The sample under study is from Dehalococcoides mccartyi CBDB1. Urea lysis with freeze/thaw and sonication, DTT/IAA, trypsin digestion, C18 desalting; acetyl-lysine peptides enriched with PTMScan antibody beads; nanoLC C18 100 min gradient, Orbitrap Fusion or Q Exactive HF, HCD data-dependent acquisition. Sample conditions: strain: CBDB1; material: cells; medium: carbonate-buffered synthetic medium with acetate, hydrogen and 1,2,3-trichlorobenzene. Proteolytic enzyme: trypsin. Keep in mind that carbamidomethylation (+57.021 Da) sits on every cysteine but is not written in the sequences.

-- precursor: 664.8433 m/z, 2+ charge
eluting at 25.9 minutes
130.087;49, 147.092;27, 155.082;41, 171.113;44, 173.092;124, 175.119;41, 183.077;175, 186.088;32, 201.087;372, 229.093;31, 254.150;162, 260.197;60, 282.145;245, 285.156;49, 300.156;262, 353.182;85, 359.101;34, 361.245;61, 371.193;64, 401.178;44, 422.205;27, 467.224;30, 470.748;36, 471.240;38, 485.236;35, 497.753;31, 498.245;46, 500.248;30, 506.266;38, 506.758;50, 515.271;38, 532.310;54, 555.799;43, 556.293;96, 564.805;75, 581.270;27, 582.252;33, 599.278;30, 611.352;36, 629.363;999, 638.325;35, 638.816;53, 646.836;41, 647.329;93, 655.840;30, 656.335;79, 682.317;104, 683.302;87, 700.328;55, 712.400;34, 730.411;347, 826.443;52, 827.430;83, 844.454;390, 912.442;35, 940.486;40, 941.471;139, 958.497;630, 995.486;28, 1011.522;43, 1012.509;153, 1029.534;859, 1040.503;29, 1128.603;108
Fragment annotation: y1-NH3 130.087; int(PG) 155.082; int(AV) 171.113; a2 173.092; b2-H2O 183.077; int(AN) 186.088; b2 201.087; int(NN) 229.093; y2 260.197; b3-H2O 282.145; int(VAN) 285.156; b3 300.156; b4-H2O 353.182; y3 361.245; b4 371.193; int(ANNT) 401.178; b5-H2O 467.224; y9-H2O++ 470.748; y9-NH3++ 471.240; b5 485.236; y10-H2O++ 506.266; y10-NH3++ 506.758; y10++ 515.271; y5 532.310; y11-H2O++ 555.799; y11-NH3++ 556.293; y11++ 564.805; b6-H2O 581.270; b6-NH3 582.252; b6 599.278; y6-H2O 611.352; y6 629.363; precursor-H2O++ 655.840; precursor-NH3++ 656.335; b7-H2O 682.317; b7-NH3 683.302; b7 700.328; y7-H2O 712.400; y7 730.411; y8-H2O 826.443; y8-NH3 827.430; y8 844.454; y9-H2O 940.486; y9-NH3 941.471; y9 958.497; y10-H2O 1011.522; y10-NH3 1012.509; y10 1029.534; y11 1128.603
Top hit: EAVANNTPGNTLK (0.99)
PTMs: none; Explained intensity: 90%; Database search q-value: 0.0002; Organism: Dehalococcoides mccartyi; Stretches of unproven order: E1-A2, G9-N10, L12-K13